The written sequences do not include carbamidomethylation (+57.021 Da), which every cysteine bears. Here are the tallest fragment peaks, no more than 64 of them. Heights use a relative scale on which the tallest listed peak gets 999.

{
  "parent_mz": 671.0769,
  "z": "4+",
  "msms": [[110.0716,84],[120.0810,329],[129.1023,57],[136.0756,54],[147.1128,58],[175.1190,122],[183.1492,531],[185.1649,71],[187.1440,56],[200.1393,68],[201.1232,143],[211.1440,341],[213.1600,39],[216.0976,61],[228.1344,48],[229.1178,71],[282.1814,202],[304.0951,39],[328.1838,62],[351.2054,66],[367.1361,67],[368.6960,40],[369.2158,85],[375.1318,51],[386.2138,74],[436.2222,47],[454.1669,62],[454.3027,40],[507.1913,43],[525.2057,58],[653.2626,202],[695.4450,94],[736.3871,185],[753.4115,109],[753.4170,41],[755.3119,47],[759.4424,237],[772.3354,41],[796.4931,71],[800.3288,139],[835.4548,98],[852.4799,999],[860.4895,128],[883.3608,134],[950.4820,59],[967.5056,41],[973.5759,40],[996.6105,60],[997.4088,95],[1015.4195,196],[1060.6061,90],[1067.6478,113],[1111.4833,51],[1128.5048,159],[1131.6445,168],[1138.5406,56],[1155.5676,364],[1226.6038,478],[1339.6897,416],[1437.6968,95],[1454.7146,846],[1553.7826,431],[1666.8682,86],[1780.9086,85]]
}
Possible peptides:
1) DNHSAQFTNLVDIAGMDVPNRPNR 0.99
Chemical formula: C112H177N37O38S; Explained intensity: 71%; Protein match: NADH dehydrogenase [ubiquinone] iron-sulfur protein 3, mitochondrial (LOC126910849, A0A2H1WEN3); Protein positions: 103-126; Species: Spodoptera frugiperda; Order taken from the database: D1-H3, G15-M16, P19-R21, P22-N23
Marked peaks:
Imm-H: 110.0716
Imm-F: 120.0810
y1: 175.1190
int LV-CO: 185.1649
int NL-CO: 200.1393
int DI-CO: 201.1232
int LV: 213.1600
int TN: 216.0976
int NL: 228.1344
int DI: 229.1178
int GMD: 304.0951
int LVD: 328.1838
b3: 367.1361
y6-NH3 2+: 368.6960
int AGMD: 375.1318
y3: 386.2138
b4: 454.1669
b5-H2O: 507.1913
b5: 525.2057
b6: 653.2626
y6-NH3: 736.3871
y6: 753.4115
a7: 772.3354
b7: 800.3288
y7-NH3: 835.4548
y7: 852.4799
b8-H2O: 883.3608
y8-NH3: 950.4820
y8: 967.5056
b9-H2O: 997.4088
b9: 1015.4195
b10-NH3: 1111.4833
b10: 1128.5048
y10-NH3: 1138.5406
y10: 1155.5676
y11: 1226.6038
y12: 1339.6897
y13: 1454.7146
y14: 1553.7826
y15: 1666.8682
y16: 1780.9086

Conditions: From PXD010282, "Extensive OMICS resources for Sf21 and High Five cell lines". Organisms in this study: Spodoptera frugiperda and Trichoplusia ni. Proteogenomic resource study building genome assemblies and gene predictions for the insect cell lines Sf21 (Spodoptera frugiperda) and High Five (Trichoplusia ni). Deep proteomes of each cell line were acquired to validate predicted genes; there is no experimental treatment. Sample conditions: strain: Sf21; material: cells; extract: tryptic peptides, high pH reversed-phase prefractionated; method: MaxQuant Andromeda peak list, HCD FTMS. The protein sample was treated with trypsin for digestion. Fragment peaks have been charge-reduced to 1+ wherever their charge could be determined.